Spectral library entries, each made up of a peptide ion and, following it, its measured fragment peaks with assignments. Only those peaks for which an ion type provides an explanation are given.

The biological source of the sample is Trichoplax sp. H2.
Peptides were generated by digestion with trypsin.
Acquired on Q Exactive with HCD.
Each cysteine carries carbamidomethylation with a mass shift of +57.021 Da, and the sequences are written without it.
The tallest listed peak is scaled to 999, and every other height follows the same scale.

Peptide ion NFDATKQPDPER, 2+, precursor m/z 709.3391
120.081: 61 = imm F
175.118: 197 = y(1)
234.122: 321 = a(2)
262.118: 242 = b(2)
377.143: 169 = b(3)
401.214: 999 = y(3)
448.183: 69 = b(4)
578.782: 67 = y(10)(2+)
613.289: 368 = y(5)
652.305: 59 = y(11)(2+)
741.349: 67 = y(6)
805.374: 66 = b(7)
869.441: 77 = y(7)
970.484: 64 = y(8)
1041.531: 73 = y(9)
1156.544: 81 = y(10)
Match confidence: 99%